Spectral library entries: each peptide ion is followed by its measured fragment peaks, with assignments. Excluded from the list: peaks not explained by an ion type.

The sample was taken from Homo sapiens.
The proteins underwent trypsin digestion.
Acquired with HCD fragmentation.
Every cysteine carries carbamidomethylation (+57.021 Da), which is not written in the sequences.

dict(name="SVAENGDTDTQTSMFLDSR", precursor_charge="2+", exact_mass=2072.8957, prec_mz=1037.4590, peakList=[(262.151, 100, "y2"), (956.457, 84, "y8"), (637.328, 67, "y5"), (855.400, 63, "y7"), (1300.591, 54, "y11"), (490.262, 54, "y4"), (377.178, 48, "y3"), (1185.556, 46, "y10"), (1401.634, 44, "y12"), (1573.670, 41, "y14"), (187.108, 40, "b2"), (1084.502, 40, "y9"), (159.112, 35, "a2"), (258.145, 32, "b3"), (201.087, 25, "AE internal"), (1687.708, 24, "y15"), (1516.650, 13, "y13"), (315.128, 11, "AEN internal"), (1383.608, 11, "y12-H2O"), (387.185, 9, "b4"), (768.373, 9, "y6"), (484.207, 8, "b5-NH3"), (244.093, 6, "EN internal"), (175.119, 6, "y1")])
Confidence in the match: secure, 99%

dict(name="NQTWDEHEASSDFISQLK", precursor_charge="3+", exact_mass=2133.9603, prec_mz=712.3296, peakList=[(226.083, 100, "b2-NH3"), (243.109, 74, "b2"), (475.290, 50, "y4"), (735.444, 35, "y6"), (120.081, 31, "imm. F"), (1095.569, 28, "y10"), (588.373, 28, "y5"), (1025.531, 27, "y9 M+1"), (1024.536, 24, "y9"), (260.197, 23, "y2"), (147.113, 13, "y1"), (129.102, 13, "y1-H2O"), (130.086, 11, "y1-NH3"), (850.482, 10, "y7"), (937.515, 10, "y8"), (225.097, 9, "b2-H2O"), (159.092, 8, "imm. W"), (326.146, 8, "b3-H2O"), (344.161, 6, "b3")])
Confidence in the match: secure, 99%

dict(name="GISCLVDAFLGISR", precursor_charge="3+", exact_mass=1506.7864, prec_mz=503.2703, peakList=[(432.257, 100, "y4"), (120.081, 53, "imm. F"), (143.118, 35, "a2"), (545.341, 33, "y5"), (245.124, 15, "y2-NH3"), (175.119, 12, "y1"), (248.069, 12, "SC internal"), (878.479, 11, "y8"), (361.154, 11, "ISC internal"), (171.113, 10, "b2"), (262.151, 9, "y2"), (375.234, 9, "y3"), (158.092, 6, "y1-NH3"), (977.527, 4, "y9"), (763.438, 4, "y7"), (692.408, 4, "y6"), (798.375, 4, "b8-H2O"), (258.144, 3, "b3"), (274.121, 3, "CL internal"), (273.176, 2, "y5++")])
Confidence in the match: secure, 99%

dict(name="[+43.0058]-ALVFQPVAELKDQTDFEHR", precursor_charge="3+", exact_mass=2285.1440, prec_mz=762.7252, peakList=[(228.134, 100, "b2"), (842.916, 70, "y14++"), (327.202, 47, "b3"), (1047.447, 33, "y8"), (1175.542, 30, "y9"), (120.080, 27, "imm. F"), (588.288, 26, "y4"), (312.177, 24, "y2"), (276.134, 24, "FQ internal"), (744.856, 24, "y12++"), (898.437, 21, "y15-NH3++"), (397.207, 21, "PVAE internal"), (1288.625, 19, "y10"), (1684.827, 17, "y14"), (169.133, 16, "PV-CO internal"), (175.119, 15, "y1"), (1488.706, 15, "y12"), (932.422, 15, "y7"), (200.139, 15, "a2"), (268.165, 13, "PVA internal"), (197.128, 13, "PV internal"), (1417.670, 12, "y11"), (897.941, 12, "y15-H2O++"), (804.363, 11, "y6"), (980.984, 9, "y16++ M+1"), (510.292, 8, "PVAEL internal"), (703.314, 7, "y5"), (219.149, 7, "VF-CO internal"), (247.143, 7, "VF internal"), (185.165, 7, "LV-CO internal"), (213.159, 7, "LV internal"), (299.207, 7, "a3"), (980.475, 6, "y16++"), (375.202, 6, "VFQ internal"), (115.050, 5, "b1"), (644.815, 5, "y10++"), (834.408, 5, "y14-NH3++"), (1587.780, 4, "y13"), (201.086, 4, "AE internal"), (474.271, 4, "b4"), (441.219, 4, "y3"), (833.914, 4, "y14-H2O++"), (300.155, 4, "VAE internal"), (794.391, 4, "y13++"), (709.337, 3, "y11++")])
Confidence in the match: secure, 99%